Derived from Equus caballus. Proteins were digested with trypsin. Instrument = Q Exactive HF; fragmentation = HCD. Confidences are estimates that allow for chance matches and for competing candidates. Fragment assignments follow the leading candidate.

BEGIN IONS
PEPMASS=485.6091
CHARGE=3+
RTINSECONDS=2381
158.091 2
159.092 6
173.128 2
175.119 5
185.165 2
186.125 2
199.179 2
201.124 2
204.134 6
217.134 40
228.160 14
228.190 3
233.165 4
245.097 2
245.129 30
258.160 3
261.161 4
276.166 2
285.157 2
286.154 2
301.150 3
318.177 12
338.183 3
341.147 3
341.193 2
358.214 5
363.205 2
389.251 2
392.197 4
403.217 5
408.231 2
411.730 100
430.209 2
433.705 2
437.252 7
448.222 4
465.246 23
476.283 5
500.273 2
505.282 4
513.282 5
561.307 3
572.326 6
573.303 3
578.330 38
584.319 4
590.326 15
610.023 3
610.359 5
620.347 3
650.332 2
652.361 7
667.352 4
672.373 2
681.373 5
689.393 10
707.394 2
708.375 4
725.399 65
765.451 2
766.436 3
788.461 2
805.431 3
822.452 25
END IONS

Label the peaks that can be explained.
ion	m/z
y5	590.326
y6	689.393
immonium W	159.092
y4	476.283
y1	175.119
b4	513.282
b6	667.352
a2	258.160
y5-NH3	573.303
y6-NH3	672.373
b6-NH3	650.332
y2	276.166
y7	788.461
b2	286.154
y3-H2O++	186.125
y3	389.251
y1-NH3	158.091

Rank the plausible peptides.
WVLNPGVVNSITR
Posterior probability: 0.99
Likely also present: FPFLFNGK (2+), giving y2 204.134, b2 245.129, y3 318.177, b3 392.197, y4 465.246, b4 505.282, y5 578.330, y6 725.399, y7 822.452